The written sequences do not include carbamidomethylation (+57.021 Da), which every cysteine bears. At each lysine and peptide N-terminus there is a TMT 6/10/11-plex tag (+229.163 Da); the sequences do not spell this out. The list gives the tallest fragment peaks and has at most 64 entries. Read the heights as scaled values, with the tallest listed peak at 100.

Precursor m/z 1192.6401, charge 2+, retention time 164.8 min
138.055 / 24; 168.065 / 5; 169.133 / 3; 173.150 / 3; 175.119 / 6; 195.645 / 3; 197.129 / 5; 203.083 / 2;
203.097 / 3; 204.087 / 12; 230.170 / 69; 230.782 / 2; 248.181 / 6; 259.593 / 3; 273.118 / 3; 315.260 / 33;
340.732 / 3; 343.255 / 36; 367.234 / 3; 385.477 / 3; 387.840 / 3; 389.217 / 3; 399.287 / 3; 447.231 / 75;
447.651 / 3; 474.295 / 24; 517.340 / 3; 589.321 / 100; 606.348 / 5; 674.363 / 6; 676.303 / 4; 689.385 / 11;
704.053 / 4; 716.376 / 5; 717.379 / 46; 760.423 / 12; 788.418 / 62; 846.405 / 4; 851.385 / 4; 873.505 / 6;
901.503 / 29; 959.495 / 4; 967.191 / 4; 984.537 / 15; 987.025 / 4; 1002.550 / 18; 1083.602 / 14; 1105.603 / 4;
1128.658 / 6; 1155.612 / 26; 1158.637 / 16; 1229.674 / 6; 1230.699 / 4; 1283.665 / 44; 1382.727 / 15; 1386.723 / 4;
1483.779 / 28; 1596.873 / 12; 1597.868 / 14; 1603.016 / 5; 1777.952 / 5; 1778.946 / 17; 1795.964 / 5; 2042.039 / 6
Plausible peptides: {"IMDQAITVGAPVIGLNDSGGAR": "near certain, 99%"}
Modified residues: only the fixed ones; Formula: C99[13C]4H175N28[15N]O33S; Calculated mass: 2383.2732 Da; Precursor mass error: -3.2 ppm; Share of listed intensity explained: 85%; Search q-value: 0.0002; Protein: Propionyl-CoA carboxylase beta chain, mitochondrial (PCCB, P05166); Residues: 144-165; Taxon: Homo sapiens; Neutral mass: 2383.266 Da; Order taken from the database: P11-V12, G14-L15, N16-D17, S18-A21
Assignments: 169.133 is int PV-CO, 175.119 is y1+, 197.129 is int PV, 230.170 is tag ion, 273.118 is int SGGA, 315.260 is a1+, 343.255 is b1+, 367.234 is int PVIG, 447.231 is y5+, 474.295 is b2+, 589.321 is b3+, 676.303 is y7+, 689.385 is a4+, 717.379 is b4+, 760.423 is a5+, 788.418 is b5+, 846.405 is y9+, 873.505 is a6+, 901.503 is b6+, 959.495 is y10+, 984.537 is b7-H2O+, 1002.550 is b7+, 1083.602 is b8-H2O+, 1155.612 is y12+, 1158.637 is b9+, 1229.674 is b10+, 1283.665 is y14+, 1382.727 is y15+, 1483.779 is y16+, 1596.873 is y17+, 1597.868 is y17+ iso1, 1777.952 is y19-H2O+, 1778.946 is y19-NH3+, 1795.964 is y19+, 2042.039 is y21+

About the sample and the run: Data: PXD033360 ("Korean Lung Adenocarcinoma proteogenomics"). The biological material was derived from Homo sapiens. Experimental condition: material: lung tissue; clinical group: never-smoker lung adenocarcinoma without EGFR or ALK alteration; extract: tryptic peptides, high-pH reversed-phase fraction, global proteome; fraction: 4. Enzymatic digestion was performed using trypsin. MS/MS on Q Exactive, fragmentation by HCD.